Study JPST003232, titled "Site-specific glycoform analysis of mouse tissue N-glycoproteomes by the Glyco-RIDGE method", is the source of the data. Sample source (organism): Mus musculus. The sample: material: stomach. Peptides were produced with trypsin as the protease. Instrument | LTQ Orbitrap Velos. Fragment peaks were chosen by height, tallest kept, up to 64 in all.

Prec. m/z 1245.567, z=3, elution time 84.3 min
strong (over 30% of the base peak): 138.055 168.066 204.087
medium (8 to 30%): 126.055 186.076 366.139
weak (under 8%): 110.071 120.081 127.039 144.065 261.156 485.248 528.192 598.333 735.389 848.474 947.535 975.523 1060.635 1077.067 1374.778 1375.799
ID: NSFN[Glycan:HexNAc4Hex6]ISNLLVLHLSHNK (90%)
Modifications: an N-glycan of composition HexNAc4Hex6 on N4
Chemical formula: C155H252N30O75
Calculated monoisotopic mass: 3733.6827 Da
Intensity explained: 93%
Backbone bonds with an ion: 8 of 16
Source protein: Prolargin (Prelp, Q9JK53)
Protein positions: 282-298
Species: Mus musculus
Neutral mass: 3733.679 Da
Assignments: 261.156 (y(2)), 485.248 (y(4)), 598.333 (y(5)), 735.389 (y(6)), 848.474 (y(7)), 947.535 (y(8)), 1060.635 (y(9)), 1374.778 (y(12)), 138.055 (oxonium HexNAc fragment), 144.065 (oxonium HexNAc fragment), 168.066 (oxonium HexNAc-2H2O), 186.076 (oxonium HexNAc-H2O), 204.087 (oxonium HexNAc), 366.139 (oxonium HexHexNAc), 528.192 (oxonium Hex2HexNAc), 975.523 (Y0^2+), 1077.067 (Y1^2+), 110.071 (imm H), 120.081 (imm F)